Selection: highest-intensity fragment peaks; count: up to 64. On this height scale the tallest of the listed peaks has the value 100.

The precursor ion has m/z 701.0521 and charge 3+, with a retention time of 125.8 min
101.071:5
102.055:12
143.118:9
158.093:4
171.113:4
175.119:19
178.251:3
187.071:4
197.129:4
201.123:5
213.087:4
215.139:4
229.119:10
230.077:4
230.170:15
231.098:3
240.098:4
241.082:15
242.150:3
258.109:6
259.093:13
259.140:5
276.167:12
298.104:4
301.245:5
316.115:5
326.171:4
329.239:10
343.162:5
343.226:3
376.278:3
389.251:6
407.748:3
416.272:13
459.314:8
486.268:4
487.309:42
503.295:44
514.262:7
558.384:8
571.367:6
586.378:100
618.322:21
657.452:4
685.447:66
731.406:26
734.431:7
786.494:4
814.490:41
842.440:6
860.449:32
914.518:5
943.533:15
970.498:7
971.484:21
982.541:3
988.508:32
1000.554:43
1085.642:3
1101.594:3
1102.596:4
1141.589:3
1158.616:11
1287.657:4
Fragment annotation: 175.119 y1 +R, 276.167 y2 +T, 389.251 y3 +L, 503.295 y4 +N, 618.322 y5 +D, 731.406 y6 +I, 860.449 y7 +E, 988.508 y8 +Q, 1101.594 y9 +L, 1158.616 y10 +G, 1287.657 y11 +E, 329.239 b1 +(tmt)-V, 416.272 b2 +S, 487.309 b3 +A, 586.378 b4 +V, 685.447 b5 +V, 814.490 b6 +E, 943.533 b7 +E, 1000.554 b8 +G, 158.093 y1-NH3, 259.140 y2-NH3, 486.268 y4-NH3, 842.440 y7-H2O, 970.498 y8-H2O, 971.484 y8-NH3, 1141.589 y10-NH3, 982.541 b8-H2O, 301.245 a1, 459.314 a3, 558.384 a4, 657.452 a5, 786.494 a6, 143.118 internal AV-CO, 171.113 internal AV, 187.071 internal EG, 197.129 internal LT-H2O, 201.123 internal VE-CO, 215.139 internal LT, 229.119 internal VE, 230.077 internal DN, 231.098 internal EE-CO, 240.098 internal QE-H2O, 241.082 internal EE-H2O, 242.150 internal LQ, 258.109 internal QE, 259.093 internal EE, 298.104 internal EEG-H2O, 316.115 internal EEG, 343.162 internal IDN, 101.071 imm. Q, 102.055 imm. E, 230.170 intact tag, 1102.596 y9 M+1
Assignment: (tmt)-VSAVVEEGLQEIDNLTR
Conf.: firm
Precursor mass error: +3.8 ppm | Cleavages seen: 16 of 16 | Taxon: Desulfitobacterium hafniense

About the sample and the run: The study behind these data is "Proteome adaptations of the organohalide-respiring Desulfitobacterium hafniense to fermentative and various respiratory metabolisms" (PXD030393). The sample was taken from Desulfitobacterium hafniense DCB-2. Recorded for this sample: strain: DCB-2; material: cells; extract: OFF-Gel peptide fraction; fraction: 01. The digestion used trypsin. Setup: Orbitrap Fusion Lumos, HCD.